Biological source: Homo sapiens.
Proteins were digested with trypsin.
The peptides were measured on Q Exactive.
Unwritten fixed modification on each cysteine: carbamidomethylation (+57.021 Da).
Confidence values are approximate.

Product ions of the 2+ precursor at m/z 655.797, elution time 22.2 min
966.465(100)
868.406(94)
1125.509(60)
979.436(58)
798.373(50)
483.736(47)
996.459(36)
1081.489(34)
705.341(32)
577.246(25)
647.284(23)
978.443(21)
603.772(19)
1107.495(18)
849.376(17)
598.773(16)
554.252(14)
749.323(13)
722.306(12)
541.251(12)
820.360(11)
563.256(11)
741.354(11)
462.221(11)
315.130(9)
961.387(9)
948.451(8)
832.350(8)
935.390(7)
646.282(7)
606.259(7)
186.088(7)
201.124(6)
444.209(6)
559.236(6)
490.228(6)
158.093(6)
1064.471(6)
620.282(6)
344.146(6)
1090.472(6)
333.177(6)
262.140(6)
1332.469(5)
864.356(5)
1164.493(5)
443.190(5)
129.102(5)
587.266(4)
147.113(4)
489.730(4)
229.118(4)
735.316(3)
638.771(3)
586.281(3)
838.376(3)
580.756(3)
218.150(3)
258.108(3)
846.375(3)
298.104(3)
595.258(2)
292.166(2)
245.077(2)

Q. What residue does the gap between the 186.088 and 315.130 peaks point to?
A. Taking the difference yields 129.042, in agreement with glutamate (E), residue mass 129.043.

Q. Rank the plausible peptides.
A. NAEQYKDQ(+0.98)ADK
How sure: 0.99
Competing matches: none

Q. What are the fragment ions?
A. y1-H2O+ 129.10, y1+ 147.11, a2+ 158.09, b2+ 186.09, int DQ(+0.98) 245.08, int EQ 258.11, y2+ 262.14, int YK 292.17, b3-NH3+ 298.10, b3+ 315.13, y3+ 333.18, b4+ 443.19, y4-H2O+ 444.21, y4+ 462.22, y8-H2O++ 489.73, y8-NH3++ 490.23, y9-H2O++ 554.25, y5-H2O+ 559.24, y9++ 563.26, y5+ 577.25, y10++ 598.77, precursor-NH3++ 647.28, y6+ 705.34, b7-NH3+ 832.35, b7+ 849.38, y7+ 868.41, b8-NH3+ 961.39, y8-NH3+ 979.44, y8+ 996.46, y9-H2O+ 1107.50, y9+ 1125.51

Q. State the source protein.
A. Myosin-9 (MYH9, P35579), residues 1857 to 1867.

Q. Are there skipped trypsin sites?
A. Total missed: 1 (after K6).